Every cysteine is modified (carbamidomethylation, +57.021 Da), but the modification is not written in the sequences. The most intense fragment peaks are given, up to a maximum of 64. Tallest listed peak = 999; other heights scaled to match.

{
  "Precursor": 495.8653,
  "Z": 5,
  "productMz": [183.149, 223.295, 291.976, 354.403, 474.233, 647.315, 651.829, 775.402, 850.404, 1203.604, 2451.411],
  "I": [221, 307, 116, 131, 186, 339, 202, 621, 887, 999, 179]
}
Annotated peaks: 647.315 is y6, 775.402 is y7 +K, 1203.604 is y12, 651.829 is y13^2 +V, 850.404 is b8, 474.233 is b9^2 +P
Rank 1: KAHSDDPVPLLVSGNGIKQDASAR 90%
Theoretical neutral mass: 2474.2877 Da
Matched intensity: 77%
Protein match: 2,3-bisphosphoglycerate-independent phosphoglycerate mutase (apgM, A0A060HI05)
Position in protein: 381-404
Neutral mass: 2474.290 Da
Order not fixed by the main ion series: K1-V8, S13-I17, Q19-R24

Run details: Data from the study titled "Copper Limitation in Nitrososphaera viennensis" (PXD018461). The specimen is from Nitrososphaera viennensis EN76. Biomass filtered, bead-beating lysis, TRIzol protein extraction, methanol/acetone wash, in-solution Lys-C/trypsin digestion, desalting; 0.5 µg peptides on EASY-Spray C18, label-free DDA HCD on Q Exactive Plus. The sample: strain: EN76; material: cells; treatment: copper limitation (TETA chelator); time: 13 days; extract: TRIzol protein extract. Proteins were digested with trypsin. Spectra from Q Exactive Plus. Where isotope peaks gave a fragment's charge, it was converted to its singly charged m/z.